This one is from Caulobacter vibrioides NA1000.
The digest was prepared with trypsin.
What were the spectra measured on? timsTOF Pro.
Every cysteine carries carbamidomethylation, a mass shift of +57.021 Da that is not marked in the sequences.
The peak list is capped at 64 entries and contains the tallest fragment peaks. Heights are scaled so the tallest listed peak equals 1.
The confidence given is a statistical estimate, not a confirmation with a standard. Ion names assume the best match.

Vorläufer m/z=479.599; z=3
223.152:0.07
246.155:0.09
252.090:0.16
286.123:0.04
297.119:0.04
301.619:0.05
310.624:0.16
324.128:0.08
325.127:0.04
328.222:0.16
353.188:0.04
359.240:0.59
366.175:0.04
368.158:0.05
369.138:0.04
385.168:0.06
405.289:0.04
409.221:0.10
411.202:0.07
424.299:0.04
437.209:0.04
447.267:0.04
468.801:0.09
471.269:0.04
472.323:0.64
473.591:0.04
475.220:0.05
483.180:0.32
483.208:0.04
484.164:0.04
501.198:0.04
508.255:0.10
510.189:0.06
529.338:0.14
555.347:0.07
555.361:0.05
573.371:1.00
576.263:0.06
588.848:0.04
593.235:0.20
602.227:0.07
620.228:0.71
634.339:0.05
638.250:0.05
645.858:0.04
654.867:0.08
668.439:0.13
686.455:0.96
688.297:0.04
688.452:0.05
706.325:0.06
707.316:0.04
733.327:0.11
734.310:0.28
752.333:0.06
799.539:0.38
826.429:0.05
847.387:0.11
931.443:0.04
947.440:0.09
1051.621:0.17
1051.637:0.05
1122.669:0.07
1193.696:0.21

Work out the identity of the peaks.
y2 (246.155), y3 (359.240), y4 (472.323), y5 (573.371), y6 (686.455), y7 (799.539), y8++ (468.801), y9 (1051.621), y10 (1122.669), y11 (1193.696), y12++ (654.867), b5 (501.198), b6 (638.250), y5-H2O (555.361), y6-H2O (668.439), y12-H2O++ (645.858), b3-H2O (297.119), b4-H2O (368.158), b4-NH3 (369.138), b5-H2O (483.180), b5-NH3 (484.164), b6-H2O++ (310.624), b7-H2O (733.327), b7-NH3 (734.310), b8-NH3 (847.387), precursor-H2O+++ (473.591), int. ADH (324.128), int. LLT (328.222), int. DHL (366.175)

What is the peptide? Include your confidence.
QDAADHLLTIIAR (confidence 99%)

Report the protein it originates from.
Thioredoxin (CCNA_00109, A0A0H3C5Z7), residues 247 to 259.

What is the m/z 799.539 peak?
The signal at m/z 799.539 corresponds to y7, namely the last 7 residues (LLTIIAR), charge 1+.

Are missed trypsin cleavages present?
The peptide contains none.

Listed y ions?
y2, y3, y4, y5, y6, y7, y8, y9, y10, y11 and y12.